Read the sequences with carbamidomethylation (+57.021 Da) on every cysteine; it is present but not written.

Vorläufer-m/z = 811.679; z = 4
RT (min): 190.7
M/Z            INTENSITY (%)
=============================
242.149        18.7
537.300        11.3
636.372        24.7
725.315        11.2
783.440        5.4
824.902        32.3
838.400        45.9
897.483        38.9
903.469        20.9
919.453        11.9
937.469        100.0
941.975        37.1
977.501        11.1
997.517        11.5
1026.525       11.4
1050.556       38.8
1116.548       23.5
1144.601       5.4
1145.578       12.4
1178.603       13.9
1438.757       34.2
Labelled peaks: 537.300: y4+, 636.372: y5+ +V, 783.440: y6+ +F, 897.483: y7+ +N, 1026.525: y8+ +E, 1438.757: y12+, 725.315: b7+, 838.400: b8+ +I, 937.469: b9+ +V, 1050.556: b10+ +L, 1178.603: b11+ +Q, 903.469: b17++, 919.453: b9-H2O+, 242.149: internal LQ
First choice: LSTNHGDIVLQLDAEKAPLTTENFVQYVK
Probability correct: 0.90
Mods: none
Calculated mass: 3242.6823 Da
Bonds covered: 11 of 28
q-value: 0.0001

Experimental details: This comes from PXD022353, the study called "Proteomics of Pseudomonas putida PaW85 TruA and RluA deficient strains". Sample origin: Pseudomonas putida KT2440. Sample details: strain: PaW85 (KT2440 isogenic); material: whole cells; genotype: truA deletion; medium: M9 glucose + casamino acids; time: mid-log phase. Enzyme used for proteolysis: trypsin. MS instrument: LTQ Orbitrap XL.